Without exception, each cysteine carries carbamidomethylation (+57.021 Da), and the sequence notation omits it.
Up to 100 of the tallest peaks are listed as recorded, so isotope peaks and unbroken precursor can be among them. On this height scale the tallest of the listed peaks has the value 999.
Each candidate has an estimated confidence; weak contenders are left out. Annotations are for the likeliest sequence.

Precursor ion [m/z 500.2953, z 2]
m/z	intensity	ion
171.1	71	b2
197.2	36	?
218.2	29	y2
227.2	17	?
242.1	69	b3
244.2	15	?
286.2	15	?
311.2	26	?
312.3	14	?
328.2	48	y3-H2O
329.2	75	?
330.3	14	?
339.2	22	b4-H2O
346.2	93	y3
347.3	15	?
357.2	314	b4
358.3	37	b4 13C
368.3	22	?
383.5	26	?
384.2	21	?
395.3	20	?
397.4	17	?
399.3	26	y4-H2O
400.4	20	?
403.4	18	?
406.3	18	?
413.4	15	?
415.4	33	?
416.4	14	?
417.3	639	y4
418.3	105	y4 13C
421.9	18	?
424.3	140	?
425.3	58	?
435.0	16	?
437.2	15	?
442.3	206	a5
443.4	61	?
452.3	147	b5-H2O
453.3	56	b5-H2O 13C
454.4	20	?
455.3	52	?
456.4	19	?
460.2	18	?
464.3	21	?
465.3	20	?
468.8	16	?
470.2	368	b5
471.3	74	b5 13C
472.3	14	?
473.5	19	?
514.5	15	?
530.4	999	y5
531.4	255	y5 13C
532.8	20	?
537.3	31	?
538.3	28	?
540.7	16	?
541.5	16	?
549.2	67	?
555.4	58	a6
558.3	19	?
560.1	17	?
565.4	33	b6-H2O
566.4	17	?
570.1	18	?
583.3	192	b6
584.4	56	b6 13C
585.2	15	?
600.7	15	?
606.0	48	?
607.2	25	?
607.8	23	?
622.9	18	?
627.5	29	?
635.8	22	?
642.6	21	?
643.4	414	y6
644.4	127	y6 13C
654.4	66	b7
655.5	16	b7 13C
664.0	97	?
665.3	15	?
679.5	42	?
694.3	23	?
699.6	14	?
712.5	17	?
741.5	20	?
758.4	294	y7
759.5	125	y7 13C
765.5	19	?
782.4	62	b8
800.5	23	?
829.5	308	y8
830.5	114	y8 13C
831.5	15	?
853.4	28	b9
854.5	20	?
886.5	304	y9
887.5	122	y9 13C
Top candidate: LGADILAQAK (prob. 99%)
Matched intensity: 77%
Bonds covered: 9 of 9
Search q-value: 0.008
Neutral mass: 998.576 Da
Cleavage: one end was not made by the enzyme

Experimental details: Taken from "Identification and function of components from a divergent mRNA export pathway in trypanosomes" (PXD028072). organism=Trypanosoma cruzi Dm28c. The peptides result from digestion with trypsin. The measurements were made on LTQ Orbitrap XL ETD. Fragment masses are of low resolution, good to about 0.5 m/z.